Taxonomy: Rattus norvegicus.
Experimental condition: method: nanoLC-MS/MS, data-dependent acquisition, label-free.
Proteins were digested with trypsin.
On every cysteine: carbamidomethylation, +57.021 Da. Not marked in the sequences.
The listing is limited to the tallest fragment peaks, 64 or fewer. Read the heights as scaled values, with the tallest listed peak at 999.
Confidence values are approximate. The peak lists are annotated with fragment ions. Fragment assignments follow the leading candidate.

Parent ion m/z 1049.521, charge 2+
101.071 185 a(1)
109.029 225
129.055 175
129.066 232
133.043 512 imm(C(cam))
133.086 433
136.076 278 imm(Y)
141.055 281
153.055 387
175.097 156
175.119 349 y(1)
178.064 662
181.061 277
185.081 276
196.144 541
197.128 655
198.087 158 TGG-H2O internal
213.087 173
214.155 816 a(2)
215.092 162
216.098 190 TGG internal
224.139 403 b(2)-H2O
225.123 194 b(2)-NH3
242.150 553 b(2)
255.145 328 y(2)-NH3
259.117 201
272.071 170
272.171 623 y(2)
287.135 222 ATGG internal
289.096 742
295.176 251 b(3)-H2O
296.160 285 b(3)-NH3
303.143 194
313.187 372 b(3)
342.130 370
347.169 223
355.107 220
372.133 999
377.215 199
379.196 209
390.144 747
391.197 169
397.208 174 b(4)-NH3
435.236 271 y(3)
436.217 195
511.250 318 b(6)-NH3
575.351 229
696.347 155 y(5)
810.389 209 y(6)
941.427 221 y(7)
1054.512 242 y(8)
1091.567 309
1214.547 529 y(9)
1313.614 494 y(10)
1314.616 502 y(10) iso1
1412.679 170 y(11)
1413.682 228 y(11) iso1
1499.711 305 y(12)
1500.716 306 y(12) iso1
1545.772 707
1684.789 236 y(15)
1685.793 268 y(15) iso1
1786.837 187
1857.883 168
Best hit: QLATGGASVVCLMNNFYPR
Posterior probability: 90%
Modifications: only the fixed ones; Intensity explained: 49%; Observed mass: 2097.027 Da; Peptide ends: one end was not made by the enzyme; Stretches of unproven order: Q1-L2, G5-A7, N15-F16